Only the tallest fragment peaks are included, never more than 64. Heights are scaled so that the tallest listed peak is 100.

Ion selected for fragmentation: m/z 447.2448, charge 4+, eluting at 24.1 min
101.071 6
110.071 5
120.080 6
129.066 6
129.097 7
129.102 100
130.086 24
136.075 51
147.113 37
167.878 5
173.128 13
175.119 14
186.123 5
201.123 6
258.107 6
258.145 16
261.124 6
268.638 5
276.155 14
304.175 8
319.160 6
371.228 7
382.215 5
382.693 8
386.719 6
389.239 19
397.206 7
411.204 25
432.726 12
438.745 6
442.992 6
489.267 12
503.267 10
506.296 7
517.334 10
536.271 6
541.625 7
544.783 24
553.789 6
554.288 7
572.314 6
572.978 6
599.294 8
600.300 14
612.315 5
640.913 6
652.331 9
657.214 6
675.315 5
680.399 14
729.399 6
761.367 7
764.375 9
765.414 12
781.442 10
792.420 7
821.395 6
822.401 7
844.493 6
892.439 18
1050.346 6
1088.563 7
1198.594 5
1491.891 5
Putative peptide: AGNHRVEGALTYKIEK
Confidence: almost certain, 99%
Calculated mass: 1784.9533 Da; Mass error: -1.8 ppm; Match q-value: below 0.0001; Observed mass: 1784.950 Da; Order taken from the database: H4-R5, V6-E7
Marked peaks: a2 at 101.071; imm H at 110.071; b2 at 129.066; y1-H2O at 129.102; y1-NH3 at 130.086; imm Y at 136.075; y1 at 147.113; EGA internal at 258.107; y2-H2O at 258.145; b5++ at 268.638; y2 at 276.155; y3-H2O at 371.228; b7++ at 382.693; y13++++ at 386.719; y3 at 389.239; b8++ at 411.204; precursor-NH3++++ at 442.992; b10++ at 503.267; LTYK internal at 506.296; y4 at 517.334; b5 at 536.271; b11-H2O++ at 544.783; b11++ at 553.789; b11++ M+1 at 554.288; y15+++ at 572.314; y5 at 680.399; b7 at 764.375; y6 at 781.442; b8 at 821.395; b9 at 892.439; b11-H2O at 1088.563

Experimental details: Origin (species): Prevotella intermedia ATCC 25611 = DSM 20706. Sample details: strain: ATCC 25611; medium: brain-heart infusion and tryptic soy broth with hemin, vitamin K and cysteine; time: 24 h growth. The sample was digested using trypsin. Spectra were acquired on Orbitrap Fusion Lumos.